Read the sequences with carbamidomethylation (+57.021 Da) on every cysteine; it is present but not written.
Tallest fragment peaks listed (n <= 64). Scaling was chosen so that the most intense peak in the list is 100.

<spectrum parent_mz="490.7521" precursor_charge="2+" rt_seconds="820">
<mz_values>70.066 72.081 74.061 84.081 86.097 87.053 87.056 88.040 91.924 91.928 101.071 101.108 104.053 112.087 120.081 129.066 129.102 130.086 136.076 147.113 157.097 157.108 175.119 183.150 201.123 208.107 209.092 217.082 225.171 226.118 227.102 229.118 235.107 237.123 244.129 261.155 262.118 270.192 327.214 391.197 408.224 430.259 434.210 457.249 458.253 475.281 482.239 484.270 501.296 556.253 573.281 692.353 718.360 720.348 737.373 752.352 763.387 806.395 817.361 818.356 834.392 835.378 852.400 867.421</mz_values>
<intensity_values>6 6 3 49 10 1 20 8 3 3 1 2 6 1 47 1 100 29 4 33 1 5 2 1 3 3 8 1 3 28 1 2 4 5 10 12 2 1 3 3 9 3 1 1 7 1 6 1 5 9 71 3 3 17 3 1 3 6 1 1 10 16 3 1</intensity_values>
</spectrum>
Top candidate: RLGMDFNK
Match probability: 0.99
Elemental formula: C42H69N13O12S
Calculated monoisotopic mass: 979.4909 Da
Mass error: -1.3 ppm
Matched intensity: 78%
Peaks accounted for: 147.11 y1 | 261.16 y2 | 408.22 y3 | 270.19 b2 | 327.21 b3 | 458.25 b4 | 573.28 b5 | 720.35 b6 | 834.39 b7 | 129.10 y1-H2O | 130.09 y1-NH3 | 244.13 y2-NH3 | 391.20 y3-NH3 | 556.25 b5-NH3 | 817.36 b7-NH3 | 430.26 a4 | 692.35 a6 | 806.40 a7 | 482.24 parent-NH3++ | 262.12 FN internal | 84.08 imm. K-NH3 | 86.10 imm. L/I | 87.06 imm. N | 88.04 imm. D | 101.11 imm. K | 104.05 imm. M | 112.09 imm. R-NH3 | 120.08 imm. F

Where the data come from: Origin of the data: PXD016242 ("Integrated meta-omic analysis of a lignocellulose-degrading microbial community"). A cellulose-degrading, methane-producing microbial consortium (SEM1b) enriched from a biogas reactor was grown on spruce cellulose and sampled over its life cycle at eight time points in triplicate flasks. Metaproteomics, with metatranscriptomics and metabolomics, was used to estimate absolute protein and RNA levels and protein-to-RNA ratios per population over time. Cells separated from substrate by centrifugation, bead-beating lysis, SDS-PAGE with each lane cut into 16 slices, in-gel trypsin digestion, C18 desalting; nanoLC-MS/MS on Q Exactive, 90 min gradient, data-dependent top-10, label-free quantification. Conditions of this sample: organism: SEM1b microbial consortium (Ruminiclostridium thermocellum, Coprothermobacter proteolyticus, Methanothermobacter thermautotrophicus and others); material: cells from culture; medium: spruce cellulose medium; time: 13 h. Digested with trypsin. Spectra were acquired by HCD fragmentation; the instrument was Q Exactive.